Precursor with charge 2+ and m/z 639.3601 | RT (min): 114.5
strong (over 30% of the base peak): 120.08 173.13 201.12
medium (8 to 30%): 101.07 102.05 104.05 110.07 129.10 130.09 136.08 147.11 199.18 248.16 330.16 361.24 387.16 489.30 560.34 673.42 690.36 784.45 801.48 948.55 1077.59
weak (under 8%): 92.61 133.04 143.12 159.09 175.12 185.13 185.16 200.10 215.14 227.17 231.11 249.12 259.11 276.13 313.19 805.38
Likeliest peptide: SLEFQLAQLTK
Probability correct: 0.99
Mods: none
Molecular formula: C58H96N14O18
Calculated mass: 1276.7027 Da
Precursor error: +2.3 ppm
Bonds covered: 9 of 10
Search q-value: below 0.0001
Source protein: Rho-associated protein kinase (ROCK1, A0A671XTD3)
Protein positions: 825-835
Measured neutral mass: 1276.706 Da
Explained peaks: a2 = 173.13 | b2 = 201.12 | imm(F) = 120.08 | y6 = 673.42 | y5 = 560.34 | y1 = 147.11 | y8 = 948.55 | y1-H2O = 129.10 | b3 = 330.16 | y9 = 1077.59 | imm(E) = 102.05 | imm(Q) = 101.07 | y7 = 801.48 | y2 = 248.16 | y4 = 489.30 | y1-NH3 = 130.09 | y7-NH3 = 784.45 | y3 = 361.24 | FQ internal = 276.13 | QLA internal = 313.19 | LT internal = 215.14 | AQ internal = 200.10 | LA internal = 185.13

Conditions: The sample derives from Sparus aurata. Conditions of this sample: material: skin mucus; treatment: hypoxia. Protease: trypsin. Spectra were acquired on Q Exactive.